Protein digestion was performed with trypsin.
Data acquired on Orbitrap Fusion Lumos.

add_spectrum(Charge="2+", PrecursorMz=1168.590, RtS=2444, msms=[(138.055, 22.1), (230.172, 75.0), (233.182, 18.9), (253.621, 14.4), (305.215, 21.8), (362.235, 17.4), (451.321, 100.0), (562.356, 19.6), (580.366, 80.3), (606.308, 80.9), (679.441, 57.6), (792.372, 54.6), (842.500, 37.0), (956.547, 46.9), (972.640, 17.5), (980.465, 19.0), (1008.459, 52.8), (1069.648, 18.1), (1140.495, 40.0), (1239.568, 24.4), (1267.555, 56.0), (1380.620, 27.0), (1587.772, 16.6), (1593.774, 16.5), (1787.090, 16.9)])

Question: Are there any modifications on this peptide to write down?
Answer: Yes - a TMTpro tag on the N-terminus, carbamidomethylation on C8 and a TMTpro tag on K15.

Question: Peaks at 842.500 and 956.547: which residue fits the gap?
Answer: That is a gap of 114.047, so it matches asparagine (N) (residue mass 114.043).

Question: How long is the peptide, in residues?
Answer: 15 residues.

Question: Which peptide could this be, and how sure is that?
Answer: (tmtpro)-GEDGESEC(cam)VINYVEK(tmtpro)
Confidence: 99%

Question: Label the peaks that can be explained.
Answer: {"tag ion": 305.215, "b1": 362.235, "y1": 451.321, "y2-18": 562.356, "y2": 580.366, "b3": 606.308, "y3": 679.441, "b5": 792.372, "y4": 842.500, "y5": 956.547, "b7": 1008.459, "y6": 1069.648, "b9": 1267.555, "b10": 1380.620}

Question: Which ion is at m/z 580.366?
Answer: For m/z 580.366, the assignment is y2: the last 2 residues (EK), charge 1+.